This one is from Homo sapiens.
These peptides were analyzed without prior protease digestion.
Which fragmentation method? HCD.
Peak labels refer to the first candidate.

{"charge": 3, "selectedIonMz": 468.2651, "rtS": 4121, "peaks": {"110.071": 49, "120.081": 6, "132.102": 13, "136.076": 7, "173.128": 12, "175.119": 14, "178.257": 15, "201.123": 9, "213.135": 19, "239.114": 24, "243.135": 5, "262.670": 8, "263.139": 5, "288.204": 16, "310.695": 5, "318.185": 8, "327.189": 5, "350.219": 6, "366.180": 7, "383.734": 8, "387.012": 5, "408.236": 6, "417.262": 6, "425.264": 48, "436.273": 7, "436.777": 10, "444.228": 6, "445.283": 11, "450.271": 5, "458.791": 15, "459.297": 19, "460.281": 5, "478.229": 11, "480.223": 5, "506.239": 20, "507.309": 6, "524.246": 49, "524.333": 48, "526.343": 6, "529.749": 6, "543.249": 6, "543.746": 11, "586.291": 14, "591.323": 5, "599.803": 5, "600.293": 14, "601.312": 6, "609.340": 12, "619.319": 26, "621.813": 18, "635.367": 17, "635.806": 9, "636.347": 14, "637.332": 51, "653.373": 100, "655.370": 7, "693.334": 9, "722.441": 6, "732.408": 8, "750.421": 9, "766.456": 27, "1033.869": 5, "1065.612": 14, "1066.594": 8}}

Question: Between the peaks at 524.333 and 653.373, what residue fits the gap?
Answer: Delta = 129.040; match: glutamate (E) (residue mass 129.043).

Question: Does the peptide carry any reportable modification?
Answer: No.

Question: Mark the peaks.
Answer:
175.119  y1
288.204  y2
425.264  y3
213.135  y3^2
524.333  y4
262.670  y4^2
653.373  y5
327.189  y5^2
766.456  y6
383.734  y6^2
1065.612  y9
239.114  b2
524.246  b5
637.332  b6
750.421  b7
408.236  y3-17
507.309  y4-17
635.367  y5-18
636.347  y5-17
318.185  y5-18^2
506.239  b5-18
619.319  b6-18
732.408  b7-18
609.340  a6
173.128  int TV-28
201.123  int TV
243.135  int EL
350.219  int VHL
366.180  int EVH
110.071  Imm-H

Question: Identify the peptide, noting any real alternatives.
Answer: HTVGELIEVHLR
Confidence in the match: near certain
Competing matches: none close

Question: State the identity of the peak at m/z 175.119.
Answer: The ion at m/z 175.119 is y1, corresponding to the last residue (R), charge 1+.

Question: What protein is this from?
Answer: Mitotic spindle assembly checkpoint protein MAD1 (MAD1L1, Q9Y6D9), residues 684 to 695.